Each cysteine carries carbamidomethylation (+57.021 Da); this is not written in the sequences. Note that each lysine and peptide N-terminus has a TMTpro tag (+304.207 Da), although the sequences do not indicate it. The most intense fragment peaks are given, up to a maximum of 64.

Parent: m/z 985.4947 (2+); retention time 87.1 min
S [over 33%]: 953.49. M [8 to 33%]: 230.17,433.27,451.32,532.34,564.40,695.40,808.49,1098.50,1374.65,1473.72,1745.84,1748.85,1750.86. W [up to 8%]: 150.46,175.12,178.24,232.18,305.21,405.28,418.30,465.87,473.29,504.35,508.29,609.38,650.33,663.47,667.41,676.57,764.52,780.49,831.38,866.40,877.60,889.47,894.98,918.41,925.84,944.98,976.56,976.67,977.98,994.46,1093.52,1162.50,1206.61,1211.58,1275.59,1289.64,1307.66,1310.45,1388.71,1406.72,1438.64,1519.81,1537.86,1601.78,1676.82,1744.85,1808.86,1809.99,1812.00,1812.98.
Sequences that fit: {"QVYLPM(+15.99)SYCYAVR": "secure"}
Formula: C83[13C]7H137N19[15N]2O24S2; Precursor mass error: -0.7 ppm; Explained intensity: 60%; Backbone bonds with an ion: 8 of 12; Observed mass: 1968.975 Da
Explained peaks: 175.12 y1+; 305.21 cleaved tag; 405.28 a1+; 433.27 b1+; 504.35 a2+; 508.29 y4+; 532.34 b2+; 667.41 a3+; 695.40 b3+; 780.49 a4+; 808.49 b4+; 831.38 y6+; 918.41 y7+; 953.49 prec-CH4SO++; 1098.50 y9-CH4SO+; 1162.50 y9+; 1211.58 y10-CH4SO+; 1275.59 y10+; 1374.65 y11-CH4SO+; 1438.64 y11+; 1473.72 y12-CH4SO+

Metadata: The sample was obtained from Homo sapiens. Experimental condition: strain: GSC456; material: glioblastoma stem cells; health: glioblastoma; fraction: 04. Digestion protease: trypsin. Spectra were acquired by HCD fragmentation; the instrument was Orbitrap Fusion Lumos.